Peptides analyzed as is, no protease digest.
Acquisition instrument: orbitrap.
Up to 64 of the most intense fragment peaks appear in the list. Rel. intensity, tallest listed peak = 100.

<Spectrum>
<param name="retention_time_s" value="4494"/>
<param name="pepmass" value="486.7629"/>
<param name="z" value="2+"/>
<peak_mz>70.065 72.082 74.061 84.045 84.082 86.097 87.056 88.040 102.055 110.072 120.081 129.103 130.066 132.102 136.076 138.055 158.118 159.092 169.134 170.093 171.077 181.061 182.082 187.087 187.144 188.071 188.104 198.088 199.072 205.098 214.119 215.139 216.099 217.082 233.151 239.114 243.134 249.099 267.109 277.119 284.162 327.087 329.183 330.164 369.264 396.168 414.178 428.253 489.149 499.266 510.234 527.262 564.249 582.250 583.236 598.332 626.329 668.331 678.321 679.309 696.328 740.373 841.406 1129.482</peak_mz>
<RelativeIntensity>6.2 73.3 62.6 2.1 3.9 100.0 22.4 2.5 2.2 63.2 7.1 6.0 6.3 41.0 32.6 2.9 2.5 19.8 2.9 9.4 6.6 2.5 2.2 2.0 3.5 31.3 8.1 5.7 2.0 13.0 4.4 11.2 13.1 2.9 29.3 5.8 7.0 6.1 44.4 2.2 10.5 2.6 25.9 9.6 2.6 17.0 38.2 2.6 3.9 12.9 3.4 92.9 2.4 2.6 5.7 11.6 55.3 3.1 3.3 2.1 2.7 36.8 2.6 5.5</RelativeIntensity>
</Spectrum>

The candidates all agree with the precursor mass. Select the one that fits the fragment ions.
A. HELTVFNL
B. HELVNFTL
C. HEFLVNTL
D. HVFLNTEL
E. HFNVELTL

Best fit: C
Matched ions (b and y): 3 for A, 5 for B, 7 for C, 2 for D and 4 for E.

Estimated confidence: 0.99
Fragment annotation:
m/z 132.102: y1
m/z 233.151: y2
m/z 267.109: b2
m/z 414.178: b3
m/z 527.262: b4
m/z 626.329: b5
m/z 740.373: b6
m/z 215.139: y2-H2O
m/z 329.183: y3-H2O
m/z 330.164: y3-NH3
m/z 428.253: y4-H2O
m/z 249.099: b2-H2O
m/z 396.168: b3-H2O
m/z 239.114: a2
m/z 499.266: a4
m/z 598.332: a5
m/z 188.104: int NT-CO
m/z 198.088: int NT-H2O
m/z 214.119: int VN
m/z 216.099: int NT
m/z 277.119: int EF
m/z 72.082: imm V
m/z 74.061: imm T
m/z 84.045: imm E-H2O
m/z 86.097: imm L/I
m/z 87.056: imm N
m/z 102.055: imm E
m/z 110.072: imm H
m/z 120.081: imm F